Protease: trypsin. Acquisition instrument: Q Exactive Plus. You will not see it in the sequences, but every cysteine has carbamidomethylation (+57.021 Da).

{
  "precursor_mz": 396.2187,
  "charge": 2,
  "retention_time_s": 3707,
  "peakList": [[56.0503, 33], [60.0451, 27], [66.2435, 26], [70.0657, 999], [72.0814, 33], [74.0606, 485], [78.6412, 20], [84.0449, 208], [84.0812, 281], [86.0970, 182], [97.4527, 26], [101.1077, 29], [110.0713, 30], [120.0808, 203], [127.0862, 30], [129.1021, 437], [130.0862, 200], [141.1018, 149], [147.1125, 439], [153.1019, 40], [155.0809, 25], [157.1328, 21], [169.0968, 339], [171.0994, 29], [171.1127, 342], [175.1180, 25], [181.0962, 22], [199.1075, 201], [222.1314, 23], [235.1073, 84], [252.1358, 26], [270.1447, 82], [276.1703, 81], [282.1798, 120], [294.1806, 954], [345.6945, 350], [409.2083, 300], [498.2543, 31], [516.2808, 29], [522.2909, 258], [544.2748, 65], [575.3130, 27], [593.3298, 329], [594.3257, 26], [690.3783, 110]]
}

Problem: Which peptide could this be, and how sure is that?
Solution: TPALN[Deamidated]FK 0.99

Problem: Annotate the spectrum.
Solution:
70.0657  imm. P
74.0606  a1
84.0812  imm. K-NH3
86.0970  imm. L/I
101.1077  imm. K
120.0808  imm. F
129.1021  y1-H2O
130.0862  y1-NH3
141.1018  int(PA-CO)
147.1125  y1
169.0968  int(PA)
171.1127  a2
181.0962  b2-H2O
199.1075  b2
252.1358  b3-H2O
270.1447  b3
276.1703  y2-H2O
282.1798  int(PAL)
294.1806  y2
345.6945  y6^2
409.2083  y3
498.2543  b5
522.2909  y4
544.2748  int(PALN[Deamidated]F)
593.3298  y5
690.3783  y6

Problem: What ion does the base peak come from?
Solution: It is imm. P at m/z 70.0657: the immonium ion of proline.